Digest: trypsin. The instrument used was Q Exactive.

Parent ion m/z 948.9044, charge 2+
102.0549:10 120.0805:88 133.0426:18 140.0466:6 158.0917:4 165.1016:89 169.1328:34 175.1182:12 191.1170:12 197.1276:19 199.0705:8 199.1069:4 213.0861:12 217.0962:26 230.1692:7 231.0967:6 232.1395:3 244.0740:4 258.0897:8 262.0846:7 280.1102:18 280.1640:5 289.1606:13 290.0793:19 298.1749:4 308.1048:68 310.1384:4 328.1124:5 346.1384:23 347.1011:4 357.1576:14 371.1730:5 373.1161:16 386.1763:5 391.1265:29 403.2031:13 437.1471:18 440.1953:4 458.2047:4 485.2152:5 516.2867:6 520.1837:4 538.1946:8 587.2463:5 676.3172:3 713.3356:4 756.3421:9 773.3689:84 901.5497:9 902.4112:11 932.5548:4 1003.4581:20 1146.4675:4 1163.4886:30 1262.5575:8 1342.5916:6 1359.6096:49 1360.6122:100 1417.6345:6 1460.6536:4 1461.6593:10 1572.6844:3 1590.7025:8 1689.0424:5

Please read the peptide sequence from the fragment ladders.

Precursor neutral mass is 1895.794 Da (m/z 948.9044, charge state 2+).

y ladder from the C-terminus, baseline water + proton = 19.018:
y1 175.1182: +156.1004 = R
y2 232.1395: +57.0213 = G
y3 289.1606: +57.0211 = G
y4 403.2031: +114.0425 = N
y5 516.2867: +113.0836 = L/I
y6 676.3172: +160.0305 = C(+57.02)
y7 773.3689: +97.0517 = P
y8 902.4112: +129.0423 = E
y9 1003.4581: +101.0469 = T
y10 1163.4886: +160.0305 = C(+57.02)
y11 1262.5575: +99.0689 = V
y12 1359.6096: +97.0521 = P
y13 1460.6536: +101.0440 = T
What is left from the last y ion to MH+: 436.15 = a gap, not read here

The b series is read from the N-terminus and starts from a proton (1.007):
b2 308.1048: +307.0975 = a gap that fits C(+57.02) + F (order open)
b3 437.1471: +129.0423 = E
b4 538.1946: +101.0475 = T

These steps get as far as {307.0975}ETPVC[Carbamidomethyl]TEPC[Carbamidomethyl]LNGGR, leaving the gaps open. L = Leu or Ile.

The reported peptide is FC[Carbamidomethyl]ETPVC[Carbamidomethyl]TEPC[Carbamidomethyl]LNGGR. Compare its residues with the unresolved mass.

FC[Carbamidomethyl] accounts for the 307.0975 gap (calc. 307.099).
The whole peptide comes to 1895.796 Da, against 1895.794 measured.

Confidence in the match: 0.99
Assigned peaks: 102.0549: immonium E, 120.0805: immonium F, 133.0426: immonium C(cam), 158.0917: y1-NH3, 169.1328: internal PV-CO, 175.1182: y1, 197.1276: internal PV, 199.1069: internal TP, 213.0861: internal ET-H2O, 231.0967: internal ET, 232.1395: y2, 244.0740: internal C[Carbamidomethyl]T-H2O, 258.0897: internal PC[Carbamidomethyl], 262.0846: internal C[Carbamidomethyl]T, 280.1102: a2, 280.1640: internal TPV-H2O, 289.1606: y3, 290.0793: internal C[Carbamidomethyl]E, 298.1749: internal TPV, 308.1048: b2, 357.1576: internal PVC[Carbamidomethyl], 371.1730: internal PC[Carbamidomethyl]L, 373.1161: internal C[Carbamidomethyl]ET-H2O, 386.1763: y4-NH3, 391.1265: internal C[Carbamidomethyl]ET, 403.2031: y4, 437.1471: b3, 458.2047: internal TPVC[Carbamidomethyl], 485.2152: internal PC[Carbamidomethyl]LN, 516.2867: y5, 520.1837: b4-H2O, 538.1946: b4, 587.2463: internal PVC[Carbamidomethyl]TE, 676.3172: y6, 756.3421: y7-NH3, 773.3689: y7, 902.4112: y8, 1003.4581: y9, 1146.4675: y10-NH3, 1163.4886: y10, 1262.5575: y11, 1342.5916: y12-NH3, 1359.6096: y12, 1460.6536: y13, 1572.6844: y14-NH3